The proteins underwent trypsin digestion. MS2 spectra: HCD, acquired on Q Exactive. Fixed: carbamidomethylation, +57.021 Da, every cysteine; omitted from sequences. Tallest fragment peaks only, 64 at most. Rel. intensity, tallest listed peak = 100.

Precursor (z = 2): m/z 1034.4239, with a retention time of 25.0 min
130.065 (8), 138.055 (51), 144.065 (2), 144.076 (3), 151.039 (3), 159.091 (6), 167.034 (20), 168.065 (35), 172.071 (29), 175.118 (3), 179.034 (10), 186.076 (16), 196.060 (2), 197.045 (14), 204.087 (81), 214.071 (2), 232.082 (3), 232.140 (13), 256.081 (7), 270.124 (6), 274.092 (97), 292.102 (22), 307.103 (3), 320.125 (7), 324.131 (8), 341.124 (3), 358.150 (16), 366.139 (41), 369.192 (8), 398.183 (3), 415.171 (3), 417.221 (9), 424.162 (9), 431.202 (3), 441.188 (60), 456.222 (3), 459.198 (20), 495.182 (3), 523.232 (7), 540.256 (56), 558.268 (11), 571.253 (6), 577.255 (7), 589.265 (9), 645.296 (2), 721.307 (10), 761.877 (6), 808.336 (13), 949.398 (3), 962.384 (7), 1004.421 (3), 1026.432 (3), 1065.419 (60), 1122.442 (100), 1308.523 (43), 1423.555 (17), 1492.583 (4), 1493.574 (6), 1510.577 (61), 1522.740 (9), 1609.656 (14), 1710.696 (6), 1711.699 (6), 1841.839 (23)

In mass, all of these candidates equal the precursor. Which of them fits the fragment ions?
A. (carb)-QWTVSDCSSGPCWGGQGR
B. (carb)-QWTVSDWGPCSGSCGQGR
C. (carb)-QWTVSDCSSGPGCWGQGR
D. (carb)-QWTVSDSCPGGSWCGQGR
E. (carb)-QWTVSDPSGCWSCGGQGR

Option: B; peptide: (carb)-QWTVSDWGPCSGSCGQGR.

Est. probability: 90%
Fragment matches:
m/z 175.12: y1+
m/z 232.14: y2+
m/z 417.22: y4+
m/z 577.26: y5+
m/z 721.31: y7+
m/z 808.34: y8+
m/z 1065.42: y10+
m/z 1122.44: y11+
m/z 1308.52: y12+
m/z 1423.56: y13+
m/z 1510.58: y14+
m/z 1609.66: y15+
m/z 1710.70: y16+
m/z 172.07: b1+
m/z 358.15: b2+
m/z 459.20: b3+
m/z 558.27: b4+
m/z 645.30: b5+
m/z 1492.58: y14-H2O+
m/z 341.12: b2-NH3+
m/z 441.19: b3-H2O+
m/z 540.26: b4-H2O+
m/z 144.08: a1+
m/z 431.20: a3+
m/z 159.09: immonium W
m/z 1493.57: y14-H2O+ isotope
m/z 1711.70: y16+ isotope